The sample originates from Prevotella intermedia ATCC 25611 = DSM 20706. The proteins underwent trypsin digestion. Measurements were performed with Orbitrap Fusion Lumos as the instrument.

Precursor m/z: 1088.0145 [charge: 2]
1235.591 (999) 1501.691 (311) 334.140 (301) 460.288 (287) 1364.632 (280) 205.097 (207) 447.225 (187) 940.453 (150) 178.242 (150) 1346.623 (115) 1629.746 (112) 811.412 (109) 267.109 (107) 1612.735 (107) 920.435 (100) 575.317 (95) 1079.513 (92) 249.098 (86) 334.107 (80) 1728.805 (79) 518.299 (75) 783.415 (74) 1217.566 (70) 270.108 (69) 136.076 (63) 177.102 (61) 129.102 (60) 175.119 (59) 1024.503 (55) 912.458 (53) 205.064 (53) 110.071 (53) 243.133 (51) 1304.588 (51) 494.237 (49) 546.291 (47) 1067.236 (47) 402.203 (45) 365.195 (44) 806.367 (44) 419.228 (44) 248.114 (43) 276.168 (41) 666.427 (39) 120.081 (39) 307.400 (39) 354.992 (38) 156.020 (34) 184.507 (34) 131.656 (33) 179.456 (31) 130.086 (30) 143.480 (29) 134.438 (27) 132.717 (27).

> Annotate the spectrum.
175.119 = y(1) +R; 276.168 = y(2) +T; 460.288 = y(4) +AI; 575.317 = y(5) +D; 920.435 = y(8) +SEE; 1235.591 = y(11) +PFA; 1364.632 = y(12) +E; 1501.691 = y(13) +H; 1629.746 = y(14) +Q; 1728.805 = y(15) +V; 205.097 = b(2) +GF; 334.140 = b(3) +E; 447.225 = b(4) +L; 546.291 = b(5) +V; 811.412 = b(7) +QH; 940.453 = b(8) +E; 1346.623 = y(12)-18; 1612.735 = y(14)-17; 806.367 = y(14)-18^2+; 912.458 = y(16)-18^2+; 177.102 = a(2); 419.228 = a(4); 518.299 = a(5); 783.415 = a(7); 1079.513 = precursor-17^2+; 243.133 = int. EL; 249.098 = int. HE-18; 267.109 = int. HE; 365.195 = int. VQH; 494.237 = int. VQHE; 110.071 = immonium H; 120.081 = immonium F

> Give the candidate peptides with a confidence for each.
GFELVQHEPFASEEDAITR
Confidence in the match: 90%

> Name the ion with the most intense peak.
m/z 1235.591 represents y(11), namely the last 11 residues (PFASEEDAITR), charge 1+.

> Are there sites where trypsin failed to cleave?
There are none.

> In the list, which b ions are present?
b2, b3, b4, b5, b7 and b8.

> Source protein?
Fructose-1,6-bisphosphatase class 3 (fbp, A0A2D3L4N5), residues 593 to 611.